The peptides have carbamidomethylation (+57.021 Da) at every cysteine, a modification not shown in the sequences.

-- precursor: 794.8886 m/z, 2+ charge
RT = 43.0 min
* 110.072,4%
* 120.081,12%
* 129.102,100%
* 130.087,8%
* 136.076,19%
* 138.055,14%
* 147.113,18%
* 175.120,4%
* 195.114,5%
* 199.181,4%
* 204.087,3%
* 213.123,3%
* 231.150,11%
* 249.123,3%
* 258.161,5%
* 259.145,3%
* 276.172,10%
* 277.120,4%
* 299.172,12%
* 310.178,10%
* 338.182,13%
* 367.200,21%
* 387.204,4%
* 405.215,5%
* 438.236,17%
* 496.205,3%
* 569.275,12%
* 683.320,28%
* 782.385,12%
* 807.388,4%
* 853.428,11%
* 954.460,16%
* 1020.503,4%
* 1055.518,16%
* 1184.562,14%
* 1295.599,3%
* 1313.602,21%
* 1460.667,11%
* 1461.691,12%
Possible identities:
1. KFEETTAVNMAGYK: 99%
Modifications: none; Elemental formula: C70H109N17O23S; Mass error: +1.5 ppm; Matched intensity: 82%; Protein match: C-type lectin domain-containing protein (DPMN_160542, A0A9D4ENN9); Protein positions: 251-264; Organism: Dreissena polymorpha
Assignments: y1 +K = 147.11, y2 +Y = 310.18, y3 +G = 367.20, y4 +A = 438.24, y5 +M = 569.28, y6 +N = 683.32, y7 +V = 782.39, y8 +A = 853.43, y9 +T = 954.46, y10 +T = 1055.52, y11 +E = 1184.56, y12 +E = 1313.60, y13 +F = 1460.67, b2 +KF = 276.17, b3 +E = 405.22, b7 = 807.39, b9 +VN = 1020.50, y1-H2O = 129.10, y1-NH3 = 130.09, y12-H2O = 1295.60, b2-H2O = 258.16, b2-NH3 = 259.15, b3-H2O = 387.20, int FE-CO = 249.12, int FE = 277.12, imm(F) = 120.08, imm(Y) = 136.08

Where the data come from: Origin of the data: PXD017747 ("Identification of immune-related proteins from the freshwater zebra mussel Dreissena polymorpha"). Organism of origin: Dreissena polymorpha. Enzymatic digestion was performed using trypsin. Acquisition was done on Q Exactive HF.